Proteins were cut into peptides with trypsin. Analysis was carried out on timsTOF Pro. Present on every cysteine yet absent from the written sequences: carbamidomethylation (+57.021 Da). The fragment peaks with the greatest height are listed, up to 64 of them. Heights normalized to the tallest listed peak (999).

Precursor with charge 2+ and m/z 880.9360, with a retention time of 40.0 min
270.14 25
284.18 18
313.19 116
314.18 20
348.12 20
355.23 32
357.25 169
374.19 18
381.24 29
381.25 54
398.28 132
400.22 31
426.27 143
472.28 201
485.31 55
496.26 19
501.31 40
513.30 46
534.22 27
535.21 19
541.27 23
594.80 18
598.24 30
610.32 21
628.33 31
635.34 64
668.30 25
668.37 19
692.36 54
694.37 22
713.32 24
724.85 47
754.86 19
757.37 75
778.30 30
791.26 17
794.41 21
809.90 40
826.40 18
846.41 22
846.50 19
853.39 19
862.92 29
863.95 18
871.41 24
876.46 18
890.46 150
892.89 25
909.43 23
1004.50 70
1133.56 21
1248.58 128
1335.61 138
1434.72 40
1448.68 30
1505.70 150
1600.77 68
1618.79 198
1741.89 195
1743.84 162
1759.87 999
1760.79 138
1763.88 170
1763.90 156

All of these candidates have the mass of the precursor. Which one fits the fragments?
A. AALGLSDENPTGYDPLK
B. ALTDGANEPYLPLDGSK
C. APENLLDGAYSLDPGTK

Candidate A.

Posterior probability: 99%
Fragment matches:
ion	m/z
b4	313.19
int ALGL	355.23
y3	357.25
a5	398.28
b5	426.27
y4	472.28
a6	485.31
b6	513.30
int PTGYD	534.22
b7-18	610.32
b7	628.33
y5	635.34
y12^2+	668.30
y6	692.36
y13^2+	724.85
b8	757.37
y15^2+	809.90
b9	871.41
y8	890.46
y9	1004.50
y11	1248.58
y12	1335.61
y13	1448.68
y14	1505.70
y15-18	1600.77
y15	1618.79